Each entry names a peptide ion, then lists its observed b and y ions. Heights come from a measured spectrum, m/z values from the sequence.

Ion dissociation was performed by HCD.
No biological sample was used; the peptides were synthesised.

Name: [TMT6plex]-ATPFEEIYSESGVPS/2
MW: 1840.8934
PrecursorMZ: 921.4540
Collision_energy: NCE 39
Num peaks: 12
203.103 87 y2+
301.207 11 b1+
402.255 34 b2+
646.376 21 b4+
775.419 32 b5+
904.461 100 b6+
1017.545 38 b7+
1180.609 10 b8+
1267.641 3 b9+
1396.683 2 b10+
1483.715 1 b11+
1540.737 2 b12+

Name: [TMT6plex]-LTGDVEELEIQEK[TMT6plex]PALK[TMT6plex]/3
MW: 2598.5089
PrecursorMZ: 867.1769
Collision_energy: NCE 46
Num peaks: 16
343.254 43 b1+
376.276 45 y1+
444.302 15 b2+
489.360 19 y2+
501.323 11 b3+
507.857 3 y5++
560.397 10 y3+
616.350 100 b4+
657.450 53 y4+
715.419 26 b5+
844.461 34 b6+
973.504 42 b7+
1014.708 3 y5+
1086.588 12 b8+
1215.631 15 b9+
1328.715 3 b10+

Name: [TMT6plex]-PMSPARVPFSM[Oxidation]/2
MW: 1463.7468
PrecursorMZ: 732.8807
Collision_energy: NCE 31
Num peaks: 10
166.053 50 y1+
253.085 50 y2+
435.247 75 b6++
458.263 75 b2+
484.781 50 b7++
497.206 75 y4+
545.295 75 b3+
606.842 25 b9++
650.358 100 b10++
920.466 25 y8+

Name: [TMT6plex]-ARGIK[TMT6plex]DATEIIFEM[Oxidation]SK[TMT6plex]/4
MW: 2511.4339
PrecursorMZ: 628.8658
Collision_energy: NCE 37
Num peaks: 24
305.675 3 y3++
367.238 20 b6+++
370.197 1 y4++
376.276 22 y1+
424.599 2 b8+++
443.731 2 y5++
463.308 41 y2+
467.614 57 b9+++
505.308 43 b10+++
543.003 26 b11+++
550.353 19 b6++
585.872 2 b7++
592.026 8 b12+++
610.343 19 y3+
635.040 10 b13+++
636.395 5 b8++
700.917 100 b9++
739.386 14 y4+
757.459 68 b10++
814.001 29 b11++
886.454 9 y5+
887.535 4 b12++
952.056 3 b13++
1400.826 1 b9+

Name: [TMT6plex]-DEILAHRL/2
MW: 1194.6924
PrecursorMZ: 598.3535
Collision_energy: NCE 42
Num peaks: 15
132.102 3 y1+
288.203 17 y2+
345.197 52 b1+
425.262 14 y3+
454.756 8 b6++
474.240 87 b2+
496.299 20 y4+
532.806 18 b7++
587.324 87 b3+
609.383 21 y5+
700.408 100 b4+
722.467 19 y6+
771.445 96 b5+
851.510 34 y7+
908.504 16 b6+